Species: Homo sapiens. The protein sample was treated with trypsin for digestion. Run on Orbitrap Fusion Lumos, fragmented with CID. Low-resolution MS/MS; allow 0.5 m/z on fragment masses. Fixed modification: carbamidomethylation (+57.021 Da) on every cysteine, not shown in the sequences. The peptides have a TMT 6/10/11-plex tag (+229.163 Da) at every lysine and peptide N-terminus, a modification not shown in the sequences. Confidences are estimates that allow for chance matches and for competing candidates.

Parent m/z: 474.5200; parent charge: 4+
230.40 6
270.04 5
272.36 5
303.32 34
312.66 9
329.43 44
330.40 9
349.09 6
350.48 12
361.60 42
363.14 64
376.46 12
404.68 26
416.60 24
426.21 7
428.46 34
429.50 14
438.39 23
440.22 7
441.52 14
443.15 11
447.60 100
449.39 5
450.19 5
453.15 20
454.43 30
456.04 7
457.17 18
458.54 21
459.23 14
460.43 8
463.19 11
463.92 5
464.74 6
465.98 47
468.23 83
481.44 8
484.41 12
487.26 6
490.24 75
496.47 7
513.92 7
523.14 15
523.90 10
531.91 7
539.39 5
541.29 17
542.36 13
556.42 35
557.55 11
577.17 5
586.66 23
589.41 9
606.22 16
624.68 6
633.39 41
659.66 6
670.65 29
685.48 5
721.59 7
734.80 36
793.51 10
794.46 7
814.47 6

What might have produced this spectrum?
KHPLM(ox)EEQVGPR [very strong, 99%]

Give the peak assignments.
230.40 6 n/a
270.04 5 n/a
272.36 5 y2
303.32 34 n/a
312.66 9 n/a
329.43 44 y3
330.40 9 n/a
349.09 6 n/a
350.48 12 n/a
361.60 42 n/a
363.14 64 b2++
376.46 12 n/a
404.68 26 b6+++
416.60 24 n/a
426.21 7 n/a
428.46 34 y4
429.50 14 y4 iso1
438.39 23 n/a
440.22 7 n/a
441.52 14 n/a
443.15 11 n/a
447.60 100 b7+++
449.39 5 n/a
450.19 5 n/a
453.15 20 n/a
454.43 30 n/a
456.04 7 n/a
457.17 18 n/a
458.54 21 n/a
459.23 14 n/a
460.43 8 n/a
463.19 11 n/a
463.92 5 n/a
464.74 6 n/a
465.98 47 n/a
468.23 83 b4++
481.44 8 y8++
484.41 12 n/a
487.26 6 n/a
490.24 75 b8+++
496.47 7 n/a
513.92 7 n/a
523.14 15 n/a
523.90 10 n/a
531.91 7 n/a
539.39 5 n/a
541.29 17 n/a
542.36 13 n/a
556.42 35 y5
557.55 11 y5 iso1
577.17 5 n/a
586.66 23 y10++
589.41 9 n/a
606.22 16 b6++
624.68 6 n/a
633.39 41 n/a
659.66 6 n/a
670.65 29 b7++
685.48 5 y6
721.59 7 n/a
734.80 36 b8++
793.51 10 n/a
794.46 7 n/a
814.47 6 y7

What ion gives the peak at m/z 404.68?
At m/z 404.68: b6+++, corresponding to the first 6 residues (KHPLME), charge 3+.